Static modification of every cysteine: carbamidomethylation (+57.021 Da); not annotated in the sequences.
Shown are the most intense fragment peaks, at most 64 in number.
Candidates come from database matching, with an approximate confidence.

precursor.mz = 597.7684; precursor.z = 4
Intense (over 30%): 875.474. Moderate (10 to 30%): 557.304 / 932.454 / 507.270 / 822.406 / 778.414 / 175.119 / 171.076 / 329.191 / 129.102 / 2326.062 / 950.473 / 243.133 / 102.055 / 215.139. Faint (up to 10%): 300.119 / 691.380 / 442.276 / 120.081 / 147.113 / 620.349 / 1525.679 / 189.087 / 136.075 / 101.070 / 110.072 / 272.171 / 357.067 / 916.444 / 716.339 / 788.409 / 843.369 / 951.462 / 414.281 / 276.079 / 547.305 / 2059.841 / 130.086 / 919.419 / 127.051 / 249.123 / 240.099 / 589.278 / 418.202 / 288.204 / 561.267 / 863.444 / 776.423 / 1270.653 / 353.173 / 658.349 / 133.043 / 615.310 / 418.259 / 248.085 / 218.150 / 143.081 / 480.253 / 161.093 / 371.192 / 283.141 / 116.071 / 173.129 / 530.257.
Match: RTAIDM(+15.99)CM(+15.99)EFHTSTQELSAK
Probability: 90%
Modified residues: oxidation on M6 and oxidation on M8
Monoisotopic mass: 2387.0556 Da
Intensity explained: 26%
Bonds covered: 9 of 19
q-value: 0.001
Source protein: Dynein axonemal heavy chain 7 (Dhc36C, A0A6H2EJG3)
Protein positions: 2516-2535
Fragment ions: imm. Q at 101.070 | imm. E at 102.055 | imm. H at 110.072 | imm. F at 120.081 | y1-H2O at 129.102 | y1-NH3 at 130.086 | imm. C(cam) at 133.043 | y1 at 147.113 | y2 at 218.150 | b3 at 329.191 | a4 at 414.281 | y4 at 418.259 | b4 at 442.276 | y5 at 547.305 | b5 at 557.304 | y6-NH3 at 658.349 | y7 at 776.423 | y8 at 863.444 | y17 at 2059.841

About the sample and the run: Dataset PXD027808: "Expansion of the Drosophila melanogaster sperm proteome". Sample from Drosophila melanogaster. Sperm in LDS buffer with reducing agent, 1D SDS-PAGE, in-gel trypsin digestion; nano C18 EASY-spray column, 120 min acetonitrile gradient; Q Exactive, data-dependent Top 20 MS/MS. Sample conditions: strain: w1118; material: sperm from seminal vesicles; time: 7 days old; medium: cornmeal medium. Cleavage enzyme: trypsin. What were the spectra measured on? Q Exactive.